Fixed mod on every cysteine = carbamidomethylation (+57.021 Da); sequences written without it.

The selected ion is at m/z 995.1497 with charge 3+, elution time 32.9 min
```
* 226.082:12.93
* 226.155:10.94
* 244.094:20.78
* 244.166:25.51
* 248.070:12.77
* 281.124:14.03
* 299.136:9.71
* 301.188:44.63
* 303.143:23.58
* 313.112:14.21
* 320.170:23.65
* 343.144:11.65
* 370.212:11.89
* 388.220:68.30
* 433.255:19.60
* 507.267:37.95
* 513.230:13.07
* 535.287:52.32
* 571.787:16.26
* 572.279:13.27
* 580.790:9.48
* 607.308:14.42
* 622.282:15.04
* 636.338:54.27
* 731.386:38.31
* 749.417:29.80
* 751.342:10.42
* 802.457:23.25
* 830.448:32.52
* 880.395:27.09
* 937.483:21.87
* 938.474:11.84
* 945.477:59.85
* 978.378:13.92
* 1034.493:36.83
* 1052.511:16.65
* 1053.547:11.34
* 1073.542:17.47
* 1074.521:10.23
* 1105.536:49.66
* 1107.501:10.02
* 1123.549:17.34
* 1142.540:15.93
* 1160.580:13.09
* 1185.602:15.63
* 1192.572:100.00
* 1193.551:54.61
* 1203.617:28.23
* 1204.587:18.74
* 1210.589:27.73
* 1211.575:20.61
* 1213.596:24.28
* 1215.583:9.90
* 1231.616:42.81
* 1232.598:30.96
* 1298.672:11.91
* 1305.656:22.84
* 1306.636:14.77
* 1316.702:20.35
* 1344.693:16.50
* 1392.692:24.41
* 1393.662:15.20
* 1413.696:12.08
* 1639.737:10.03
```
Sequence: YRLPSNVDQSALSCSLSAD(-18.01)GMLTFSGPK
Estimated probability: 65%
Other contenders: YRLPSNVDQSALSCSLS(-18.01)ADGMLTFSGPK 20%
Positional isomers that this scan does not fully resolve.
Protein: Alpha-crystallin A chain (Cryaa, P24622)
Protein's organism: Mus musculus
Assignments, taking the likeliest candidate: 1192.57 y12, 388.22 y4, 945.48 b8, 636.34 y6, 535.29 y5, 1105.54 y11, 301.19 y3, 1231.62 b11, 731.39 b6, 1034.49 y10, 830.45 b7, 749.42 y7, 1203.62 a11, 244.17 y2, 1392.69 y14, 1213.60 b11-H2O, 320.17 b2, 303.14 b2-NH3, 802.46 a7, 1305.66 y13, 937.48 y9, 244.09 int(DQ), 1316.70 a12, 433.26 b3, 1073.54 b9, 1052.51 b20^2, 1344.69 b12, 571.79 b10-H2O^2, 1142.54 b10-H2O, 607.31 b11-H2O^2, 313.11 int(SAD(-18.01)G), 281.12 int(PSN-H2O), 572.28 b10-NH3^2, 1160.58 b10, 513.23 int(PSNVD), 226.08 int(AD(-18.01)G), 248.07 int(SC), 1413.70 b13-H2O, 370.21 y4-H2O, 226.16 y2-H2O, 1639.74 y16, 299.14 int(PSN), 580.79 b10^2

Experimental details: Organism(s): Mus musculus. The study asks how diabetes changes the retinal proteome and O-glycoproteome in mice. Retinas from streptozotocin-induced diabetic and vehicle-treated control mice were taken 12 weeks after injection and analysed by global GeLC-MS/MS proteomics, with a separate O-glycan enriched workflow. The sample: strain: C57BL/6J; material: retina; extract: global proteome (no glycan enrichment). The digestion used trypsin. Note that the data were acquired on LTQ Orbitrap Velos with HCD fragmentation.